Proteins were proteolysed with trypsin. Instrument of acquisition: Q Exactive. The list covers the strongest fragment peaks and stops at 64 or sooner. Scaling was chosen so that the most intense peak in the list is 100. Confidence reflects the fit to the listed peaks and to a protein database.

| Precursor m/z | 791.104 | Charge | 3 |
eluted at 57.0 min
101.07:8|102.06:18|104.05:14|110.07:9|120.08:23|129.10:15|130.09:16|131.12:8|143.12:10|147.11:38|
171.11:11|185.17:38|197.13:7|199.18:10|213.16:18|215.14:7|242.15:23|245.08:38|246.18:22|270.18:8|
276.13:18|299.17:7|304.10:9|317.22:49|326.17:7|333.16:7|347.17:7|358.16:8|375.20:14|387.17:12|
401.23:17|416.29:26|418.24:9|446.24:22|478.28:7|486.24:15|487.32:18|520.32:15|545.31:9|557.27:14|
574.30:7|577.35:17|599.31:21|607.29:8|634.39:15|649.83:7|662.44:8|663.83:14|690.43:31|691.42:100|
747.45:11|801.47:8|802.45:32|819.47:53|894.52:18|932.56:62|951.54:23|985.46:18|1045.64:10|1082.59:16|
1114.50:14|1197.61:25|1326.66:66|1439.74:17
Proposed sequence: IVGLHGIGFGMDEILQGFAVAVK [75%]; IVGIHGIGFGMDEILQGFAVAVK [20%]
The sequence fits with Ile and with Leu.
Observed mass: 2370.290 Da
Explained peaks, taking the likeliest candidate: 691.42 = y7 | 1326.66 = b13 | 932.56 = y9 | 819.47 = y8 | 317.22 = y3 | 185.17 = a2 | 147.11 = y1 | 245.08 = internal-DE | 802.45 = y8-NH3 | 690.43 = b7 | 416.29 = y4 | 1197.61 = b12 | 951.54 = b10 | 242.15 = internal-LQ | 120.08 = immonium F | 446.24 = internal-LQGF | 246.18 = y2 | 599.31 = b12++ | 276.13 = internal-GFA | 487.32 = y5 | 894.52 = b9 | 213.16 = b2 | 102.06 = immonium E | 1439.74 = b14 | 577.35 = b6 | 1082.59 = b11 | 130.09 = y1-NH3 | 634.39 = y6 | 129.10 = y1-H2O | 520.32 = b5 | 104.05 = immonium M | 375.20 = internal-GIGF | 663.83 = b13++ | 747.45 = b8 | 171.11 = internal-GL | 1045.64 = y10 | 143.12 = internal-GL-CO | 304.10 = internal-GMD | 110.07 = immonium H | 101.07 = immonium Q | 358.16 = internal-DEI | 662.44 = a7 | 270.18 = b3 | 299.17 = internal-LQG | 333.16 = internal-QGF